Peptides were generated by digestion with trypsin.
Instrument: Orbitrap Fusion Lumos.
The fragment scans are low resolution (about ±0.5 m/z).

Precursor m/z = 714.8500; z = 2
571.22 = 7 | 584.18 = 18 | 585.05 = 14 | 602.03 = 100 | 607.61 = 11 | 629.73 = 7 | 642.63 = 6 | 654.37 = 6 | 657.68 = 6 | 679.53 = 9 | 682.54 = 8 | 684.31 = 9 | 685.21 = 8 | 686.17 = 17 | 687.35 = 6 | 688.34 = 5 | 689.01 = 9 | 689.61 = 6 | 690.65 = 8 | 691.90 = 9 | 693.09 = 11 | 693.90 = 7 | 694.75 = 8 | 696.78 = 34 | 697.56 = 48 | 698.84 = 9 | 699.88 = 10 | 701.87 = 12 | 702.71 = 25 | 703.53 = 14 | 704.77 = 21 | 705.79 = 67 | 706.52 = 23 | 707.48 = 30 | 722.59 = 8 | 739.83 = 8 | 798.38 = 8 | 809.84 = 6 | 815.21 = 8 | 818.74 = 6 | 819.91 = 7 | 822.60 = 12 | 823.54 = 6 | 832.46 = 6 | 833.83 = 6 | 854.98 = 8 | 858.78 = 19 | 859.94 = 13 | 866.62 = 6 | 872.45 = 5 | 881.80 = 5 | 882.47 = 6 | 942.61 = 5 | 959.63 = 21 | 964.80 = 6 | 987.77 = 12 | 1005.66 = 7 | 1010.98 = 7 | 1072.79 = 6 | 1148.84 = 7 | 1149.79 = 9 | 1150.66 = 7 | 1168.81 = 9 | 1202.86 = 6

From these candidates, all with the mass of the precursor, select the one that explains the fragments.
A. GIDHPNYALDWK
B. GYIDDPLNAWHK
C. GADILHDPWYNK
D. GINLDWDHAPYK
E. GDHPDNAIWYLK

Answer: C
Matched b and y fragment ions: 2 for A, 2 for B, 10 for C, 2 for D and 5 for E.

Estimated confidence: near certain, 99%
Annotation:
- 607.61: b6
- 689.61: y5-H2O
- 705.79: prec-H2O^2+
- 707.48: y5
- 722.59: b7
- 822.60: y6
- 823.54: y6 iso1
- 942.61: y7-NH3
- 959.63: y7
- 987.77: b9-H2O
- 1005.66: b9
- 1072.79: y8
- 1168.81: b10